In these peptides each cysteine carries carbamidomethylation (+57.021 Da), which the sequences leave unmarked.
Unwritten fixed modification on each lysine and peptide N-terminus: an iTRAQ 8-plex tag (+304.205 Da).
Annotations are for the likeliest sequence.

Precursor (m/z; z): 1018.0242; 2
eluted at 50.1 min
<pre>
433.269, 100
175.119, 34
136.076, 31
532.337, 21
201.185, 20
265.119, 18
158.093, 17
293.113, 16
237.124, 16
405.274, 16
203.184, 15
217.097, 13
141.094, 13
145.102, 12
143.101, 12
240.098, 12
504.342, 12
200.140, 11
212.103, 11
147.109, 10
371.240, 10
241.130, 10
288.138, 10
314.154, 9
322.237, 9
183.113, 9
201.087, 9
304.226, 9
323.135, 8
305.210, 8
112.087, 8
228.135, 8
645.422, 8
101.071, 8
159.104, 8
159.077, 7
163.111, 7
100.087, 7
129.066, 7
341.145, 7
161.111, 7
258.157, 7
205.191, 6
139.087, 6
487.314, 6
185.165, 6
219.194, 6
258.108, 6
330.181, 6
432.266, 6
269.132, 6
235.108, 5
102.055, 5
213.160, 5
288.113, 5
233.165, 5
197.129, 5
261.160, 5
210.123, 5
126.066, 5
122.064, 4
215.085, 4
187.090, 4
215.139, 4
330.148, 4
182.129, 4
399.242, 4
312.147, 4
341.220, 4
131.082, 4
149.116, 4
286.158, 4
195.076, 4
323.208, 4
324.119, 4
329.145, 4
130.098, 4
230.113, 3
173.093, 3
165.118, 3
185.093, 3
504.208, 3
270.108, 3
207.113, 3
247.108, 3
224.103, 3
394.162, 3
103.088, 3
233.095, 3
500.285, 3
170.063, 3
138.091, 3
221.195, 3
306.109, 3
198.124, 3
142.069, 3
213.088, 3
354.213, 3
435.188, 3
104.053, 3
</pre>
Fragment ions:
433.269 → b1
175.119 → y1
136.076 → imm. Y
532.337 → b2
158.093 → y1-17
405.274 → a1
504.342 → a2
371.240 → y3-64
305.210 → whole tag
112.087 → imm. R-17
645.422 → b3
101.071 → imm. Q
258.157 → y2-64
102.055 → imm. E
329.145 → int(AEQ)
394.162 → int(TYE)
500.285 → y4-64
435.188 → int(FSAE)
104.053 → imm. M
Top hit: QVIFSAEQTYELM(+15.99)R
P(correct): 90%
Chemical formula: C83[13C]7H143N22[15N]O28S
Mass error: -3.0 ppm
Share of listed intensity explained: 36%
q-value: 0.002

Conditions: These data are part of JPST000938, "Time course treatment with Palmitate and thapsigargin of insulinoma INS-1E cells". Species sampled: Rattus rattus. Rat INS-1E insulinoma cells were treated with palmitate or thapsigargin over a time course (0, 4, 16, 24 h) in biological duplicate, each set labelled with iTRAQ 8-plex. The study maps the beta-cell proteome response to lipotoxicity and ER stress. Sample details: material: INS-1E insulinoma cells; strain: INS-1E. Peptides were produced with trypsin as the protease. Instrument: LTQ Orbitrap Velos, HCD.